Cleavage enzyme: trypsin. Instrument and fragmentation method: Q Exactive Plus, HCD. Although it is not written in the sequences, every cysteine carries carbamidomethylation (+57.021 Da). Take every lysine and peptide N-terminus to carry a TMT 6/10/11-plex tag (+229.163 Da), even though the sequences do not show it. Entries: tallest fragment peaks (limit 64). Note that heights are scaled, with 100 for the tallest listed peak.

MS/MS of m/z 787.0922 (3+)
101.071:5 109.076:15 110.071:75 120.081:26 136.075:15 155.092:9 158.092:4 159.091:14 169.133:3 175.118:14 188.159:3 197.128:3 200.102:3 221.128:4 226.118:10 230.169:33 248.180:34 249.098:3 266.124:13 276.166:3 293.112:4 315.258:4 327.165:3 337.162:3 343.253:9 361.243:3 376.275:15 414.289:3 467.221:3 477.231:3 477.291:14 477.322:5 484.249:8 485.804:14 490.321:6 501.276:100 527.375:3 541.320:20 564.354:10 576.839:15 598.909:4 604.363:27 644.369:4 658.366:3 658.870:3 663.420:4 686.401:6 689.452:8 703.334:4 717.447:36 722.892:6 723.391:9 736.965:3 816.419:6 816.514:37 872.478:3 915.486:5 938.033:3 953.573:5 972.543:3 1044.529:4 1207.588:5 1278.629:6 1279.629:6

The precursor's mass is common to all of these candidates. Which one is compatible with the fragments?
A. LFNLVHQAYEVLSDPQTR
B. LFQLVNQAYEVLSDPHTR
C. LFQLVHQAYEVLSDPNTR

A, which is LFNLVHQAYEVLSDPQTR.

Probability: 99%
Annotation: 101.071: imm Q, 110.071: imm H, 120.081: imm F, 136.075: imm Y, 158.092: y1-NH3, 175.118: y1, 200.102: internal QA, 226.118: internal PQ, 230.169: intact tag, 266.124: internal HQ, 276.166: y2, 293.112: internal YE, 315.258: a1, 327.165: internal PQT, 337.162: internal HQA, 343.253: b1, 477.291: b6(2+), 484.249: y4-NH3, 490.321: b2, 501.276: y4, 541.320: b7(2+), 576.839: b8(2+), 604.363: b3, 658.366: b9(2+), 658.870: b9(2+) M+1, 689.452: a4, 703.334: y6, 717.447: b4, 722.892: b10(2+), 723.391: b10(2+) M+1, 816.419: y7, 816.514: b5, 872.478: b13(2+), 915.486: y8, 953.573: b6, 1044.529: y9, 1207.588: y10, 1278.629: y11, 1279.629: y11 M+1